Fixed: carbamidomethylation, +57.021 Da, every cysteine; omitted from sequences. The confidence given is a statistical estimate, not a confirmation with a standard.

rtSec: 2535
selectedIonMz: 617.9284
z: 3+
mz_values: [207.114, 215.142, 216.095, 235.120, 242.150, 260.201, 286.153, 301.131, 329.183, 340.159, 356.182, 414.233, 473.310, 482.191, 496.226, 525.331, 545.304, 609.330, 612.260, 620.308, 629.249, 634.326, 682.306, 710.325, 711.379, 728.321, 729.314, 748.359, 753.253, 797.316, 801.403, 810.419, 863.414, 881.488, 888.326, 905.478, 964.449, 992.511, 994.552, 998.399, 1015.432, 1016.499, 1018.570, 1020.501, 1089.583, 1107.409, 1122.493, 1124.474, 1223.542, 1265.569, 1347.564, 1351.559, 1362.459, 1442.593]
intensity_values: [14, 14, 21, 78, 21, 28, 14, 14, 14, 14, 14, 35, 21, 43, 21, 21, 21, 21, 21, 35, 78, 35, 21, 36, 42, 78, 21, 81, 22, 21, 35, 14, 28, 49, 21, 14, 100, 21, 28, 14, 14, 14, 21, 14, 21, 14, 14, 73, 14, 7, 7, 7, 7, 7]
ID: HPSCFVCTDCDVNLK
Confidence: 0.90
Molecular formula: C76H118N22O26S3; Theoretical neutral mass: 1850.7750 Da; Backbone bonds with an ion: 8 of 14; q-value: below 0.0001; Neutral mass: 1850.763 Da; Order not fixed by the main ion series: H1-P2, S3-C4, T8-D9, C10-D11, V12-N13, L14-K15
Fragment matches: {"235.120": "b2", "260.201": "y2", "286.153": "y5-17^2", "473.310": "y4", "482.191": "b4", "612.260": "precursor-17^3", "629.249": "b5", "728.321": "b6", "748.359": "y6", "964.449": "y8", "1124.474": "y9", "1223.542": "y10"}

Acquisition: The sample comes from Oncorhynchus mykiss. Experimental condition: material: posterior intestinal mucosa; treatment: mock exposure (sterile tryptic soya broth); time: 3 days post exposure; extract: FASP tryptic digest. For digestion, trypsin was used. Measurements were performed with TripleTOF 5600 as the instrument.